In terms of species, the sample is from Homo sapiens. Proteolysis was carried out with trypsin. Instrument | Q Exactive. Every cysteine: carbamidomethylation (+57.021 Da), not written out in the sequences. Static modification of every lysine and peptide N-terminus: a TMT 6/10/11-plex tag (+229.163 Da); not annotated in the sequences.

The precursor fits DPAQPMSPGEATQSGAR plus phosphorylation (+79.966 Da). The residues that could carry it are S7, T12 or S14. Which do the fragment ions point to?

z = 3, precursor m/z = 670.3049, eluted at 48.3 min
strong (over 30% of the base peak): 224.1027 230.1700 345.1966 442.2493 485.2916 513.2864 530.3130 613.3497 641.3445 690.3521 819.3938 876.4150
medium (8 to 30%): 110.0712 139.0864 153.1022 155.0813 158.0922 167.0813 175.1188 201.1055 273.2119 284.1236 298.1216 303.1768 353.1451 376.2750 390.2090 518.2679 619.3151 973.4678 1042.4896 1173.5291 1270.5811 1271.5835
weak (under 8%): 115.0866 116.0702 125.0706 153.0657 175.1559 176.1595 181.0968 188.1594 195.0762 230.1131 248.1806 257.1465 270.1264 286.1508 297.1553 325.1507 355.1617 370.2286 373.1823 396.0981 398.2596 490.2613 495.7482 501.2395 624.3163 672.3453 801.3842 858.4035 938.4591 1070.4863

It is on S7, making the peptide DPAQPMS[+79.9663]PGEATQSGAR. Ion evidence (y7 at 690.3521, y8 at 819.3938 and y9 at 876.4150) fits S7, not T12. It is S7, and not S14, that fits y7 at 690.3521, y8 at 819.3938 and y9 at 876.4150.

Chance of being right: 0.99
Fragment ions:
m/z 155.08: internal PG
m/z 158.09: y1-NH3
m/z 175.12: y1
m/z 230.11: internal TQ
m/z 230.17: intact tag
m/z 284.12: internal PGE
m/z 286.15: y3-NH3
m/z 297.16: internal PAQ
m/z 303.18: y3
m/z 345.20: b1
m/z 355.16: internal PGEA
m/z 373.18: y4-NH3
m/z 390.21: y4
m/z 396.10: internal PMS[+79.9663]
m/z 442.25: b2
m/z 485.29: a3
m/z 501.24: y5-NH3
m/z 513.29: b3
m/z 518.27: y5
m/z 613.35: a4
m/z 619.32: y6
m/z 624.32: b4-NH3
m/z 641.34: b4
m/z 672.35: y7-H2O
m/z 690.35: y7
m/z 801.38: y8-H2O
m/z 819.39: y8
m/z 858.40: y9-H2O
m/z 876.42: y9
m/z 938.46: b7-H3PO4
m/z 973.47: y10
m/z 1042.49: y11-H3PO4
m/z 1173.53: y12-H3PO4
m/z 1270.58: y13-H3PO4
m/z 1271.58: y13-H3PO4 iso1